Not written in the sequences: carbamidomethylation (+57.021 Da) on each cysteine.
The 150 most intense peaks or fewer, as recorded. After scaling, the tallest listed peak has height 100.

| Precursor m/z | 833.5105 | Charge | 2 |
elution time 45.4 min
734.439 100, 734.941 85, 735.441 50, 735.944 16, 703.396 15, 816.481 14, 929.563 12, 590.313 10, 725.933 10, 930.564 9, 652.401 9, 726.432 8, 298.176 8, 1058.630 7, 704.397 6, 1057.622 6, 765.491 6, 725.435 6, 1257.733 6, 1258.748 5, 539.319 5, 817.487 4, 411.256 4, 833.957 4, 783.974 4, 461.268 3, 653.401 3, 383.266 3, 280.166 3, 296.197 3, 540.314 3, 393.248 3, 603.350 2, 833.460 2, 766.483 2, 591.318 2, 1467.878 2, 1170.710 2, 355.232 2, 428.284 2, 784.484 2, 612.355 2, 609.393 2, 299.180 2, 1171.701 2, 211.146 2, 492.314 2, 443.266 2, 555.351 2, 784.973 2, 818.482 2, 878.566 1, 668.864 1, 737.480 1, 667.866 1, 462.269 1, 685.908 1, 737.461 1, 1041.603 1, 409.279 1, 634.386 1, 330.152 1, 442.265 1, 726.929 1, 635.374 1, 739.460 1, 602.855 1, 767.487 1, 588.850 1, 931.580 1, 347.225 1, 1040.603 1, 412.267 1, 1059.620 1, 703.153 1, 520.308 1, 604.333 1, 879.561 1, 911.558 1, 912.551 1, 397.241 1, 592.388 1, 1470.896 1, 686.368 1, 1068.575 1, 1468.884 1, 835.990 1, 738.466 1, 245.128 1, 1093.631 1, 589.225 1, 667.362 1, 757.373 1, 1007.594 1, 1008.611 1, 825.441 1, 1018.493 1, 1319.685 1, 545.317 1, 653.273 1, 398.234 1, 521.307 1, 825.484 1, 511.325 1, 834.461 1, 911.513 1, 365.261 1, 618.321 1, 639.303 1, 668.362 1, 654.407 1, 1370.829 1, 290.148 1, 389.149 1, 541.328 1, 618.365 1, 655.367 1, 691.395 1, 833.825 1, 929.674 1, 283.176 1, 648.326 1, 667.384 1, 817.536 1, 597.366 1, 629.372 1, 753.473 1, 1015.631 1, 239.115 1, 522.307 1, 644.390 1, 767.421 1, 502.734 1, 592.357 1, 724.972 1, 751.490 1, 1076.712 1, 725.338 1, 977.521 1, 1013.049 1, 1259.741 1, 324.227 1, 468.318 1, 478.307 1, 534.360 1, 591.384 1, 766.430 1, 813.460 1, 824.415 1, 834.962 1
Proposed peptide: VVPLSLQLLLENTVK
Estimated probability: 0.99
Theoretical neutral mass: 1665.0077 Da
Mass error: -0.7 ppm
Intensity explained: 81%
Backbone bonds with an ion: 12 of 14
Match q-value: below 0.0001
Neutral mass: 1665.006 Da
Order not fixed by the main ion series: T13-K15
Annotated peaks:
734.439  y13++
734.941  y13++ isotope
735.441  y13++ 2nd isotope
735.944  y13++ 3rd isotope
703.396  y6+
816.481  y7+
929.563  y8+
590.313  y5+
725.933  y13-NH3++
930.564  y8+ isotope
652.401  PLSLQL internal
726.432  y13-NH3++ isotope
298.176  PLS internal
1058.630  y9+ isotope
704.397  y6+ isotope
1057.622  y9+
725.435  y13-H2O++
1257.733  y11+
539.319  PLSLQ internal
817.487  y7+ isotope
411.256  PLSL internal
783.974  y14++
461.268  y4+
653.401  PLSLQL internal isotope
280.166  PLS-H2O internal
296.197  b3+
591.318  y5+ isotope
1467.878  y13+
1170.710  y10+
355.232  LQL internal
609.393  b6+
299.180  PLS internal isotope
443.266  y4-H2O+
818.482  y7+ 2nd isotope
462.269  y4+ isotope
685.908  y12++
737.461  b7+
1041.603  y9-NH3+ isotope
409.279  b4+
442.265  LSLQ internal
726.929  y13-NH3++ 2nd isotope
347.225  y3+
1040.603  y9-NH3+
520.308  y9-H2O++
911.558  y8-H2O+
912.551  y8-NH3+
397.241  VPLS internal
686.368  y6-NH3+
1468.884  y13+ isotope
738.466  b7+ isotope
654.407  PLSLQL internal 2nd isotope
1370.829  y12+
629.372  y11++
1076.712  b10+
468.318  LQLL internal
478.307  b5-H2O+
591.384  b6-H2O+

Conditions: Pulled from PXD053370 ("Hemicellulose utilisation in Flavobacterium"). The sample comes from Flavobacterium sp. F52. The sample: strain: DSM2064 (UW101); material: whole cells; medium: minimal A medium with glucose. Proteolysis: trypsin. Spectra from Orbitrap Fusion.